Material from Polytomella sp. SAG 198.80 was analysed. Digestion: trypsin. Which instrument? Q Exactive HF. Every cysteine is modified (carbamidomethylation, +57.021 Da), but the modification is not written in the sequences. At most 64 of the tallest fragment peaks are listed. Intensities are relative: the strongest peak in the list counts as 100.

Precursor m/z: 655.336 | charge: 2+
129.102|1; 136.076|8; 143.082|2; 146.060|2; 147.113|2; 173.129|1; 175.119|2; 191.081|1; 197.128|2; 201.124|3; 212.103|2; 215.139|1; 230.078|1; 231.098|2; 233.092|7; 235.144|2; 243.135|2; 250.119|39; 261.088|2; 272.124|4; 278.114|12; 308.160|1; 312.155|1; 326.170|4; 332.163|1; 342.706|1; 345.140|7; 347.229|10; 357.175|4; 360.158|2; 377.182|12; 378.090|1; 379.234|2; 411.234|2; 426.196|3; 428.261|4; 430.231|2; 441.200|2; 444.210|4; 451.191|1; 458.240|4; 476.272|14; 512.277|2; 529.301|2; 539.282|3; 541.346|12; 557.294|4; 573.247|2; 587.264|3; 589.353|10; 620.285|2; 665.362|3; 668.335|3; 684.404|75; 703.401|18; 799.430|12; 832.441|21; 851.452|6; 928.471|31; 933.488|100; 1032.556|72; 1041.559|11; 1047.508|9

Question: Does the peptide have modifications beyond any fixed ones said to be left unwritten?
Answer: None to report.

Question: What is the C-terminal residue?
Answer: Lysine (K)

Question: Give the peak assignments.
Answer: 129.102 (y1-H2O), 136.076 (imm. Y), 147.113 (y1), 173.129 (internal VT-CO), 201.124 (internal VT), 215.139 (internal IE-CO), 231.098 (internal TE), 243.135 (internal IE), 250.119 (a2), 261.088 (b2-NH3), 278.114 (b2), 345.140 (internal TEN), 347.229 (y3), 357.175 (internal ENI), 360.158 (b3-NH3), 377.182 (b3), 444.210 (internal VTEN), 458.240 (y8-H2O++), 476.272 (y4), 589.353 (y5), 703.401 (y6), 832.441 (y7), 933.488 (y8), 1032.556 (y9)

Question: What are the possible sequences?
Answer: NYVTENIESIK (0.99)

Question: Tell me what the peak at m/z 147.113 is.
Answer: Identity of m/z 147.113: y1 - the last residue (K), charge 1+.

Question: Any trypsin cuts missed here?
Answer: Count: 0.

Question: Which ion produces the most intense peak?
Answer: At m/z 933.488: y8, corresponding to the last 8 residues (TENIESIK), charge 1+.